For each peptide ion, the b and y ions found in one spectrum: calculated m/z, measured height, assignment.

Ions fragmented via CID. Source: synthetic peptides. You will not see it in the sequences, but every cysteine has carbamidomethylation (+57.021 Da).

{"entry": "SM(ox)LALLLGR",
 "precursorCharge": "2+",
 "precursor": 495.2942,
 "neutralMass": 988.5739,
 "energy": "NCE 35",
 "Mz": [175.119, 232.140, 235.075, 286.200, 345.224, 348.159, 378.261, 419.196, 451.778, 458.309, 532.280, 571.393, 642.430, 645.364, 755.514, 758.448, 815.470, 902.549],
 "h": [308, 3633, 4106, 31, 4397, 3721, 105, 3313, 666, 6089, 3000, 6299, 6304, 2922, 10000, 3440, 399, 12],
 "annotation": ["y1", "y2", "b2", "y5^2+", "y3", "b3", "y7^2+", "b4", "y8^2+", "y4", "b5", "y5", "y6", "b6", "y7", "b7", "b8", "y8"]}

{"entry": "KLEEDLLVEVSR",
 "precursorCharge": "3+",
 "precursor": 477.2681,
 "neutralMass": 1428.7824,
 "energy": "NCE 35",
 "Mz": [175.119, 181.113, 242.186, 245.635, 262.151, 295.169, 308.153, 351.711, 361.219, 364.695, 371.229, 408.253, 421.237, 465.766, 470.771, 490.262, 500.271, 530.288, 535.292, 584.827, 589.330, 594.809, 615.298, 651.351, 702.414, 728.383, 815.499, 841.467, 940.535, 1069.578],
 "h": [455, 2, 24, 479, 1515, 4695, 8, 1026, 4333, 244, 253, 26, 3977, 457, 458, 10000, 206, 20, 2368, 1818, 5845, 13, 404, 68, 380, 4287, 4, 6172, 819, 207],
 "annotation": ["y1", "y3^2+", "b2", "y4^2+", "y2", "y5^2+", "b5^2+", "y6^2+", "y3", "b6^2+", "b3", "y7^2+", "b7^2+", "y8^2+", "b8^2+", "y4", "b4", "y9^2+", "b9^2+", "b10^2+", "y5", "y10^2+", "b5", "y11^2+", "y6", "b6", "y7", "b7", "b8", "b9"]}

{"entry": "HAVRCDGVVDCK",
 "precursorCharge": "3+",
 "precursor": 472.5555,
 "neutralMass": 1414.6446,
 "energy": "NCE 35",
 "Mz": [147.113, 154.075, 209.103, 211.589, 232.640, 261.123, 307.143, 308.172, 310.657, 312.655, 339.168, 370.169, 398.680, 422.170, 448.214, 464.273, 476.697, 497.748, 521.239, 554.747, 555.261, 604.282, 620.307, 624.303, 635.277, 639.800, 677.329, 739.330, 792.356, 796.352, 895.420, 952.386, 994.489, 1108.487, 1109.516],
 "h": [104, 4, 767, 20, 81, 41, 6450, 975, 23, 70, 19, 1984, 456, 231, 1504, 538, 7, 695, 460, 129, 10000, 1838, 134, 48, 596, 2256, 709, 163, 14, 157, 264, 23, 58, 3, 43],
 "annotation": ["y1", "y2^2+", "b2", "y3^2+", "b4^2+", "y4^2+", "y2", "b3", "y5^2+", "b5^2+", "y6^2+", "b6^2+", "b7^2+", "y3", "b8^2+", "b4", "y8^2+", "b9^2+", "y4", "y9^2+", "b10^2+", "y10^2+", "y5", "b5", "b11^2+", "y11^2+", "y6", "b6", "y7", "b7", "b8", "y8", "b9", "y9", "b10"]}

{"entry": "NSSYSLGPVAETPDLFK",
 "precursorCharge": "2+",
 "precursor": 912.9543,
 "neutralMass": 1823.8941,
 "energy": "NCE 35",
 "Mz": [289.114, 294.181, 407.265, 452.178, 510.274, 522.292, 539.210, 587.311, 619.345, 652.294, 687.369, 709.315, 720.393, 768.901, 806.368, 812.417, 849.435, 855.933, 905.436, 920.472, 976.473, 1019.541, 1105.516, 1116.594, 1173.615, 1206.564, 1286.699, 1303.616, 1373.731, 1418.643, 1531.728, 1536.794, 1623.826, 1678.796],
 "h": [145, 263, 403, 449, 235, 479, 358, 146, 2465, 1895, 571, 1406, 3242, 527, 390, 1663, 2462, 925, 9062, 1375, 618, 575, 977, 6147, 10000, 788, 2075, 188, 1960, 347, 365, 486, 131, 407],
 "annotation": ["b3", "y2", "y3", "b4", "y9^2+", "y4", "b5", "y11^2+", "y5", "b6", "y13^2+", "b7", "y6", "y14^2+", "b8", "y15^2+", "y7", "y16^2+", "b9", "y8", "b10", "y9", "b11", "y10", "y11", "b12", "y12", "b13", "y13", "b14", "b15", "y14", "y15", "b16"]}

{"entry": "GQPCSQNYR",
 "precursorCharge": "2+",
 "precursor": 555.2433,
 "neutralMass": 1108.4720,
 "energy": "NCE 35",
 "Mz": [175.119, 186.087, 283.140, 334.162, 338.182, 414.177, 443.171, 452.225, 462.703, 526.733, 530.203, 580.284, 658.261, 667.316, 772.304, 827.346, 924.399, 935.368],
 "h": [263, 338, 12, 13, 108, 28, 135, 123, 10000, 261, 278, 156, 76, 284, 45, 57, 2133, 329],
 "annotation": ["y1", "b2", "b3", "y5^2+", "y2", "y6^2+", "b4", "y3", "y7^2+", "y8^2+", "b5", "y4", "b6", "y5", "b7", "y6", "y7", "b8"]}

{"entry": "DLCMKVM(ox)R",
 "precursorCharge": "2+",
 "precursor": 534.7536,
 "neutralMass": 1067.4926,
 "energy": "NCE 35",
 "Mz": [175.119, 229.118, 275.163, 322.154, 340.683, 374.180, 389.149, 420.698, 421.223, 477.240, 520.189, 549.318, 648.284, 680.358, 747.353, 840.389, 894.388],
 "h": [287, 510, 47, 654, 111, 20, 4646, 9741, 9741, 10000, 406, 2042, 168, 3210, 581, 2122, 524],
 "annotation": ["y1", "b2", "y4^2+", "y2", "y5^2+", "b6^2+", "b3", "y6^2+", "y3", "y7^2+", "b4", "y4", "b5", "y5", "b6", "y6", "b7"]}

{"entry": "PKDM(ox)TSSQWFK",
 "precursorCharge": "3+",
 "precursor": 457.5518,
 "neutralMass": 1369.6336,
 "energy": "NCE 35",
 "Mz": [147.113, 171.095, 226.155, 240.634, 244.612, 294.181, 295.136, 304.663, 338.652, 341.182, 348.179, 382.168, 391.695, 442.219, 480.261, 488.217, 515.737, 539.237, 573.250, 589.265, 608.319, 612.771, 637.298, 676.297, 695.351, 763.329, 782.383, 883.431, 891.388, 1030.466, 1077.467, 1145.493],
 "h": [810, 156, 592, 595, 221, 1573, 1655, 374, 1611, 1456, 1273, 690, 994, 1306, 3623, 603, 210, 1005, 1222, 836, 3433, 1123, 2883, 786, 10000, 359, 2676, 279, 311, 12, 116, 31],
 "annotation": ["y1", "b3^2+", "b2", "y3^2+", "b4^2+", "y2", "b5^2+", "y4^2+", "b6^2+", "b3", "y5^2+", "b7^2+", "y6^2+", "y7^2+", "y3", "b4", "y8^2+", "b9^2+", "y9^2+", "b5", "y4", "b10^2+", "y10^2+", "b6", "y5", "b7", "y6", "y7", "b8", "y8", "b9", "y9"]}

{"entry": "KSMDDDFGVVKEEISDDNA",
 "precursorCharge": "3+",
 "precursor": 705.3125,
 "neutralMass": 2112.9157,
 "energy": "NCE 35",
 "Mz": [204.098, 216.134, 289.118, 319.125, 347.175, 434.152, 448.676, 462.202, 498.211, 510.728, 521.184, 547.745, 560.262, 577.229, 611.792, 634.268, 638.307, 676.314, 692.256, 740.835, 763.310, 769.354, 797.377, 826.868, 839.324, 840.893, 884.381, 892.353, 896.345, 898.406, 955.920, 993.418, 995.414, 1012.941, 1020.448, 1094.482, 1119.516, 1218.585, 1222.577, 1275.606, 1422.675],
 "h": [39, 20, 3, 99, 25, 217, 75, 58, 298, 85, 1261, 424, 287, 139, 745, 704, 545, 1477, 360, 2598, 138, 62, 10000, 64, 250, 1610, 106, 350, 410, 1512, 2544, 533, 670, 485, 109, 682, 121, 12, 117, 3, 8],
 "annotation": ["y2", "b2", "b5^2+", "y3", "b3", "y4", "b8^2+", "b4", "b9^2+", "y9^2+", "y5", "b10^2+", "y10^2+", "b5", "b11^2+", "y6", "y12^2+", "b12^2+", "b6", "b13^2+", "y7", "y14^2+", "b14^2+", "y15^2+", "b7", "b15^2+", "y16^2+", "y8", "b8", "b16^2+", "b17^2+", "y18^2+", "b9", "b18^2+", "y9", "b10", "y10", "y11", "b11", "y12", "y13"]}

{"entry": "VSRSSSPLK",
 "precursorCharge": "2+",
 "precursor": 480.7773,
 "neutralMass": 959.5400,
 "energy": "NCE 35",
 "Mz": [147.113, 187.108, 259.140, 260.197, 266.160, 302.656, 343.209, 351.182, 357.250, 387.727, 407.725, 430.241, 431.243, 444.282, 517.273, 531.314, 604.305, 618.346, 701.358, 774.447, 814.442, 861.479],
 "h": [1127, 52, 40, 185, 50, 164, 453, 1317, 1794, 232, 505, 225, 451, 668, 646, 165, 3188, 724, 194, 190, 10000, 243],
 "annotation": ["y1", "b2", "b5^2+", "y2", "y5^2+", "b6^2+", "b3", "b7^2+", "y3", "y7^2+", "b8^2+", "b4", "y8^2+", "y4", "b5", "y5", "b6", "y6", "b7", "y7", "b8", "y8"]}

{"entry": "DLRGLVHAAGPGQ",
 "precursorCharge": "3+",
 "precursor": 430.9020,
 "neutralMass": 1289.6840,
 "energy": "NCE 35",
 "Mz": [147.076, 193.113, 204.098, 229.118, 278.166, 301.151, 319.156, 327.700, 358.172, 385.219, 396.230, 425.233, 431.748, 442.241, 453.743, 467.267, 495.778, 500.246, 531.794, 544.304, 555.325, 572.815, 588.336, 637.305, 654.393, 736.374, 791.452, 862.489, 933.526, 990.548],
 "h": [688, 2, 155, 16, 9, 241, 12, 16, 105, 14, 254, 1117, 2, 1, 12, 761, 3567, 57, 6, 1064, 29, 10000, 2, 372, 36, 2, 24, 9, 16, 8],
 "annotation": ["y1", "b3^2+", "y2", "b2", "b5^2+", "y3", "y7^2+", "b6^2+", "y4", "b3", "b7^2+", "y9^2+", "b8^2+", "b4", "y10^2+", "b9^2+", "b10^2+", "y6", "y11^2+", "b11^2+", "b5", "b12^2+", "y12^2+", "y7", "b6", "y8", "b7", "b8", "b9", "b10"]}

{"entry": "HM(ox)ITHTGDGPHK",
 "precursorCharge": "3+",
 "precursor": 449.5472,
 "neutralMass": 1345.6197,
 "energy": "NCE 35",
 "Mz": [147.113, 250.120, 277.140, 284.172, 285.102, 305.651, 318.650, 356.175, 369.174, 381.224, 397.684, 398.186, 424.704, 455.198, 475.228, 483.709, 499.233, 531.770, 532.235, 553.273, 600.764, 605.288, 610.294, 636.292, 711.342, 848.401, 909.388],
 "h": [1262, 81, 899, 677, 1893, 1053, 4734, 3640, 2974, 207, 363, 598, 2219, 1743, 1191, 154, 1228, 3135, 6875, 889, 10000, 5010, 2891, 2231, 2913, 281, 587],
 "annotation": ["y1", "b4^2+", "y5^2+", "y2", "b2", "y6^2+", "b5^2+", "y7^2+", "b6^2+", "y3", "b7^2+", "b3", "y8^2+", "b8^2+", "y9^2+", "b9^2+", "b4", "y10^2+", "b10^2+", "y5", "b11^2+", "y11^2+", "y6", "b5", "y7", "y8", "b8"]}

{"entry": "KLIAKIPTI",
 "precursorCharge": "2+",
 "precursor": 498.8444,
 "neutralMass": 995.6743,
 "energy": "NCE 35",
 "Mz": [233.150, 242.186, 286.194, 330.202, 334.247, 355.270, 378.255, 382.773, 426.307, 433.297, 434.797, 443.286, 554.402, 571.381, 642.419, 667.487, 755.503, 764.539, 865.587, 868.587],
 "h": [735, 1625, 55, 5977, 94, 1609, 304, 529, 4834, 5088, 233, 2314, 1891, 1395, 4565, 5166, 10000, 289, 452, 6279],
 "annotation": ["y2", "b2", "y5^2+", "y3", "b6^2+", "b3", "y7^2+", "b7^2+", "b4", "b8^2+", "y8^2+", "y4", "b5", "y5", "y6", "b6", "y7", "b7", "b8", "y8"]}